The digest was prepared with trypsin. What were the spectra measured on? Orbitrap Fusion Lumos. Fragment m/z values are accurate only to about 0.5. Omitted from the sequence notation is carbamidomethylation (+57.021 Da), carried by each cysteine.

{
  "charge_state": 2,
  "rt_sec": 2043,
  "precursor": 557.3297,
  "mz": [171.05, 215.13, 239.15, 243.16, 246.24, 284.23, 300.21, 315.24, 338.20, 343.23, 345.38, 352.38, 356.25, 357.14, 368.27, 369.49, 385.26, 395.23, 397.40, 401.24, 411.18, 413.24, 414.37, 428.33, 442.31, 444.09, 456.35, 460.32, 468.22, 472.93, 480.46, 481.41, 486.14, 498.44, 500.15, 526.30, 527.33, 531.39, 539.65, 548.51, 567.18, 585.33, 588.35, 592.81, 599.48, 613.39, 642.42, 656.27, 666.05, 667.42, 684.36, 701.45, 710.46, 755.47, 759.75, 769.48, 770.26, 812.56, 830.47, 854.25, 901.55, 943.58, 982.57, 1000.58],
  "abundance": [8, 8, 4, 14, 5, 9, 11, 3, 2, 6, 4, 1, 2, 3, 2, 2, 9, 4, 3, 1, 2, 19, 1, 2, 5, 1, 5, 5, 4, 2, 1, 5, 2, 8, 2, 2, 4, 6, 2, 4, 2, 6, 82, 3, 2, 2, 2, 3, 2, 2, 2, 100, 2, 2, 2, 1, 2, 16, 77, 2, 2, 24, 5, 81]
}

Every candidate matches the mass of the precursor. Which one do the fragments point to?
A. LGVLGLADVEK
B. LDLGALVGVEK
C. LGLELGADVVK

LGLELGADVVK (C). How many b and y ions does each candidate match? 3 for A, 2 for B and 14 for C.

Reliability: confident
Interpreted peaks: b2 at 171.05, y2 at 246.24, b3 at 284.23, y3 at 345.38, a4 at 385.26, b4-H2O at 395.23, b4 at 413.24, b4 isotope at 414.37, y4-H2O at 442.31, y4 at 460.32, a5 at 498.44, y5 at 531.39, precursor-H2O²⁺ at 548.51, y6 at 588.35, y7 at 701.45, b8 at 769.48, y8-H2O at 812.56, y8 at 830.47, y9 at 943.58, y10-H2O at 982.57, y10 at 1000.58